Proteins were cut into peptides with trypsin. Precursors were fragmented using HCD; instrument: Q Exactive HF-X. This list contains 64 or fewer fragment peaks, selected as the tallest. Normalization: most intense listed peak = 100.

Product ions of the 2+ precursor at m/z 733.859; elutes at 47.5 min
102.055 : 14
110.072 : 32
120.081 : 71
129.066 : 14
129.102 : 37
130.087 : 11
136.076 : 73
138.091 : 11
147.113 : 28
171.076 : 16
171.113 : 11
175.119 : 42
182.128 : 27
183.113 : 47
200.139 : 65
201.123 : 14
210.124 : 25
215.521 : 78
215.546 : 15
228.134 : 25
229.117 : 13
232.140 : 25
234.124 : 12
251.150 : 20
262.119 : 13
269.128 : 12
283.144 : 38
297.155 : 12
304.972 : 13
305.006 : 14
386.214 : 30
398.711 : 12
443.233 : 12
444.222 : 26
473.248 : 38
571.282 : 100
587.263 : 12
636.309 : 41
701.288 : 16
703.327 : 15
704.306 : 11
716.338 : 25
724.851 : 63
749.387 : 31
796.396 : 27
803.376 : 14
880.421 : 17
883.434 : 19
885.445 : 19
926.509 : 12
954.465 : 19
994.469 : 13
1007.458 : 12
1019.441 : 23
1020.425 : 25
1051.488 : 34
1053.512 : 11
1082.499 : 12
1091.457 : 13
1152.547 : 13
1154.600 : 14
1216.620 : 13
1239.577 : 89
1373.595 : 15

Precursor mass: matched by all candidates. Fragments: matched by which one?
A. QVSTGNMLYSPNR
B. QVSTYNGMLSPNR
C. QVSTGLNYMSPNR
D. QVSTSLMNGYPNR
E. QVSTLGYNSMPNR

QVSTGNMLYSPNR, candidate A.

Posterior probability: 0.99
Assigned peaks: {"y11": 1239.58, "immonium Y": 136.08, "a2": 200.14, "p-H2O^2": 724.85, "y1": 175.12, "y5": 636.31, "y4": 473.25, "y9": 1051.49, "y6": 749.39, "y3": 386.21, "b2": 228.13, "b2-H2O": 210.12, "y7": 880.42, "b7-NH3": 701.29, "y10": 1152.55, "b9": 994.47, "b3-H2O": 297.16}